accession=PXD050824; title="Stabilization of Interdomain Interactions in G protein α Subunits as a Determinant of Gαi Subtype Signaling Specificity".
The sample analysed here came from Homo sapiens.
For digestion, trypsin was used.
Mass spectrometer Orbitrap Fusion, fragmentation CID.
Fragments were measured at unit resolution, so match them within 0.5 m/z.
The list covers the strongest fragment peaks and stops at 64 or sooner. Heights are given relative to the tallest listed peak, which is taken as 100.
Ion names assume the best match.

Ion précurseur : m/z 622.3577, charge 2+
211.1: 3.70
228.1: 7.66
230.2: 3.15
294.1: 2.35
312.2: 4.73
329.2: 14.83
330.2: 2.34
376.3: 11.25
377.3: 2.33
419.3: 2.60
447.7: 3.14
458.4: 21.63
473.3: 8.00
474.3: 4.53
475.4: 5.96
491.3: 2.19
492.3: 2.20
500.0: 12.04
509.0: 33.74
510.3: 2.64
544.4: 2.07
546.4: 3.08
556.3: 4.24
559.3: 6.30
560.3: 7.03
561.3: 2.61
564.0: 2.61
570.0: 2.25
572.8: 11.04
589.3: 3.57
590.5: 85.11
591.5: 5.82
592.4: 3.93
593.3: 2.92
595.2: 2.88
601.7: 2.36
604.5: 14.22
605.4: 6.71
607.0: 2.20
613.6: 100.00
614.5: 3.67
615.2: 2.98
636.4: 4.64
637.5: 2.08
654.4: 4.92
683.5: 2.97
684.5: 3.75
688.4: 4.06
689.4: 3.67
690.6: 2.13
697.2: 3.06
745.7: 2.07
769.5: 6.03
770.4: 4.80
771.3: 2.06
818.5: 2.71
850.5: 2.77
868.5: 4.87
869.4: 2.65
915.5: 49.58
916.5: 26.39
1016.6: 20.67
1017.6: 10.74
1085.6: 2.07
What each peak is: 376.3 y1 +K(+229.16), 475.4 y2 +V, 590.5 y3 +D, 818.5 y5 +EV, 915.5 y6 +P, 1016.6 y7 +T, 509.0 y7++, 572.8 y8++ +Q, 228.1 b2 +VQ, 329.2 b3 +T, 654.4 b6 +PEV, 769.5 b7 +D, 868.5 b8 +V, 500.0 y7-H2O++, 211.1 b2-NH3, 312.2 b3-NH3, 636.4 b6-H2O, 850.5 b8-H2O, 458.4 y2-NH3 or y6++, 613.6 prec-H2O++, 377.3 y1 iso1, 591.5 y3 iso1, 869.4 b8 iso1, 916.5 y6 iso1, 1017.6 y7 iso1
Best candidate: VQTPEVDVK(+229.16)
Confidence: 99%
Modified residues: a TMT 6/10/11-plex tag on K9; Monoisotopic mass: 1242.7023 Da; Precursor error: -1.1 ppm; Share of listed intensity explained: 76%; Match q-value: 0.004; Species: Homo sapiens; Order not shown by the fragments: E5-V6